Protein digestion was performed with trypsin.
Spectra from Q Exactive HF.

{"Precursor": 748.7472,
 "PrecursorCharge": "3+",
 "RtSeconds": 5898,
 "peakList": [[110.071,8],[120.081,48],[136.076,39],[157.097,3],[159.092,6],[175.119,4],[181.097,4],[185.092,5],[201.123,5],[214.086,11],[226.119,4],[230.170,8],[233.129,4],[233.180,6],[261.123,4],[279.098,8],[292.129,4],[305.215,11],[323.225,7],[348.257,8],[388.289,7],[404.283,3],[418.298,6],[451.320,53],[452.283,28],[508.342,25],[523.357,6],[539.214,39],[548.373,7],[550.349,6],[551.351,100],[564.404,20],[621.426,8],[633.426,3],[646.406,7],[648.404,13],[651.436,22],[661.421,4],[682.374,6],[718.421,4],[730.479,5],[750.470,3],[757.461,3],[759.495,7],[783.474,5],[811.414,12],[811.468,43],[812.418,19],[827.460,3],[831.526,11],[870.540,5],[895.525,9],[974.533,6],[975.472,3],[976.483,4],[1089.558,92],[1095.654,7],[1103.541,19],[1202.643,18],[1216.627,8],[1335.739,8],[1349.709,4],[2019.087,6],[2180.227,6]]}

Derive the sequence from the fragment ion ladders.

Precursor m/z = 748.7472, charge = 3+, neutral mass = 2243.220 Da.

Stepping through the y ions from the C-terminus, beginning from water plus a proton (19.018):
y1 451.320: +432.302 = K(+304.21)
y2 564.404: +113.084 = L/I
y3 651.436: +87.032 = S
y5 895.525: +244.089 = a gap consistent with D + E, or M(+15.99) + P
Last y ion to whole peptide (MH+): 1348.70 = an unread stretch

Here is the b series, read from the N-terminus and starting from a proton (1.007):
b1 452.283: +451.276 = F with the terminal +304.21
b2 551.351: +99.068 = V
b3 648.404: +97.053 = P
b4 811.468: +163.064 = Y
b5 974.533: +163.065 = Y
b6 1089.558: +115.025 = D
b7 1202.643: +113.085 = L/I
b8 1349.709: +147.066 = F

That gives (+304.21)-FVPYYDLF<244.089>SLK(+304.21); these steps do not settle the rest. L = Leu or Ile.

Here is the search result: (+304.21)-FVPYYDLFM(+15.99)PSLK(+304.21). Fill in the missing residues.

M(+15.99)P weighs 244.088, for the gap of 244.089.
The peptide's calculated mass is 2243.220 Da.

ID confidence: high
Marked peaks: {"immonium F": 120.08, "immonium Y": 136.08, "PS-CO internal": 157.10, "PS internal": 185.09, "SL internal": 201.12, "PY-CO internal": 233.13, "PY internal": 261.12, "YD internal": 279.10, "cleaved tag": 305.22, "y1+": 451.32, "b1+": 452.28, "a2+": 523.36, "PYYD internal": 539.21, "b2+": 551.35, "y2+": 564.40, "y3-H2O+": 633.43, "b3+": 648.40, "y3+": 651.44, "y4-H2O+": 730.48, "a4+": 783.47, "b4+": 811.47, "y5-CH4SO+": 831.53, "y5+": 895.53, "b5+": 974.53, "b6+": 1089.56, "b7+": 1202.64, "b8+": 1349.71}